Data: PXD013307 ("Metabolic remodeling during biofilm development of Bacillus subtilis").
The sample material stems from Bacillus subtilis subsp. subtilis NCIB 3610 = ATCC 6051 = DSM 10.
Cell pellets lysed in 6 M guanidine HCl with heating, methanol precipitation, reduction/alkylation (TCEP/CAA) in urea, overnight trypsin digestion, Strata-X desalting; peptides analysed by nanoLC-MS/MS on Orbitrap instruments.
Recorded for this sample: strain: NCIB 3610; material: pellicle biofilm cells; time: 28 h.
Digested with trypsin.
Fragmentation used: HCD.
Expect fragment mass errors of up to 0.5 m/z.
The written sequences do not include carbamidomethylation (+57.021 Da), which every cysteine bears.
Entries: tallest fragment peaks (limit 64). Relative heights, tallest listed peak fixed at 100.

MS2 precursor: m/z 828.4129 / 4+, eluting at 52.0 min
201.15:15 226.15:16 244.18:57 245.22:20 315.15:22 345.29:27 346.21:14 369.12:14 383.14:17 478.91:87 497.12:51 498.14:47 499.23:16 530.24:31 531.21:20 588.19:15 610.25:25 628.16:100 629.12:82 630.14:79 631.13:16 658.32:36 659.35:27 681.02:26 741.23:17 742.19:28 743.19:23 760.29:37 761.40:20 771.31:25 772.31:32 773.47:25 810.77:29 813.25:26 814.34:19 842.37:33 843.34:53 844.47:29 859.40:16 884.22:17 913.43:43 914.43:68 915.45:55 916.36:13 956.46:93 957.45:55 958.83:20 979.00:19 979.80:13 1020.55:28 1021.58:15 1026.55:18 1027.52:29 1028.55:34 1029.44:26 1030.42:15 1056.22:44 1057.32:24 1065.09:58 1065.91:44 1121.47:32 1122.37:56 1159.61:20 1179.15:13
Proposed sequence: IDEYNHWLMNHPDYQTAIIPVGDGLAISK
Conf.: near certain, 99%
PTMs: none
Chemical formula: C150H224N38O45S
Theoretical neutral mass: 3309.6128 Da
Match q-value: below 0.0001
Taxon: Bacillus subtilis
Ions assigned:
956.46,y10
478.91,y10(2+)
1065.09,b17(2+)
957.45,y10+i
760.29,y8
1028.55,y27(3+)
772.31,b6
1121.47,b18(2+)
1020.55,b16-H2O(2+) or b27-H2O(3+)
761.40,y8+i
979.00,b15(2+)
1026.55,b27(3+)
859.40,y9
588.19,y6
201.15,a2